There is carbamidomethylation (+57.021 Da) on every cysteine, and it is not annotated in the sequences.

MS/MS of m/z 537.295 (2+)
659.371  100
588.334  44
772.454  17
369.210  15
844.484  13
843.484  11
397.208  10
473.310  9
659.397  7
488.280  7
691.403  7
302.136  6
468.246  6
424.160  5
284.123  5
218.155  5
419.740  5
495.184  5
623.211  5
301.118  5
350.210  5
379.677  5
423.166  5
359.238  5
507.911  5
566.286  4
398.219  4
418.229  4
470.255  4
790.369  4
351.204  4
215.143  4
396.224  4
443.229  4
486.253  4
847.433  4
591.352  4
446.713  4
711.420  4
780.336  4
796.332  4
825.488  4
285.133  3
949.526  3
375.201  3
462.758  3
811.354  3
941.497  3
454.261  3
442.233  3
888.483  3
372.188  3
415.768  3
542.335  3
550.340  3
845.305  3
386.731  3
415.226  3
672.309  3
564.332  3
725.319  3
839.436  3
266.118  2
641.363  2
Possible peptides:
  ETALAN[Deamidated]AAIAK: 99%
Modified residues: deamidation on N6 | Calculated mass: 1072.5764 Da | Explained intensity: 50% | Bonds covered: 6 of 10 | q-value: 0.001 | Protein match: Stomatin/prohibitin-related protein (CCNA_02619, A0A0H3CA87) | Protein positions: 243-253 | Taxon: Caulobacter vibrioides | Measured neutral mass: 1072.575 Da | Order not shown by the fragments: E1-T2, A8-K11
Ions assigned: 284.12 is b3-H2O, 302.14 is b3, 386.73 is y8(2+), 397.21 is b4-H2O, 415.23 is b4, 468.25 is b5-H2O, 473.31 is y5, 486.25 is b5, 588.33 is y6, 659.37 is y7, 672.31 is b7, 772.45 is y8, 843.48 is y9

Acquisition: Origin (species): Caulobacter vibrioides NA1000. Sample conditions: strain: NA1000; medium: PYE. The digestion used trypsin. Instrument: timsTOF Pro.